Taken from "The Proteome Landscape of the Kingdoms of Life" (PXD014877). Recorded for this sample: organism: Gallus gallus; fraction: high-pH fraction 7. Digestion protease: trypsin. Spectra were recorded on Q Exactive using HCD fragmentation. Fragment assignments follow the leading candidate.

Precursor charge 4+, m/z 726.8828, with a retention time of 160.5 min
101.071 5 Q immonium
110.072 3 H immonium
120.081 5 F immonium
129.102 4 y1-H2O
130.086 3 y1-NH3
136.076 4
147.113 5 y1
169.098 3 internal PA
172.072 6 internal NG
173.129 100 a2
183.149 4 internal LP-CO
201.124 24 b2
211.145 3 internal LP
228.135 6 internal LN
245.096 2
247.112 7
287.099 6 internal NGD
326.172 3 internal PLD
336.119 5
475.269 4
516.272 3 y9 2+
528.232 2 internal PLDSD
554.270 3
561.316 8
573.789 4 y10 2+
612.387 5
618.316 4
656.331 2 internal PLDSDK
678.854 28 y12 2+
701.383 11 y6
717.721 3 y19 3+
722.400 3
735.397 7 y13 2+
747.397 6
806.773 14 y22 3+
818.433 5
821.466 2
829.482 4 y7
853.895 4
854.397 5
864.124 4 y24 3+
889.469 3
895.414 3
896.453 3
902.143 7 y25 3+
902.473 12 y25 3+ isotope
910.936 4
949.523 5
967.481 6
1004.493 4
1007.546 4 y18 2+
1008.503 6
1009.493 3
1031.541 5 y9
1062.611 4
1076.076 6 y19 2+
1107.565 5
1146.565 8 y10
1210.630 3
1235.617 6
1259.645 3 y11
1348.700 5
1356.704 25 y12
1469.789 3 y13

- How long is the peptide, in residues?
  Residue count: 27.

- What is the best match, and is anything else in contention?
  SLNGDPAVHGFIVQLPLDSDKPINTEK - almost certain

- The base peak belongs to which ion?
  The identity of the m/z 173.129 peak is a2: the first 2 residues (SL), charge 1+, minus CO.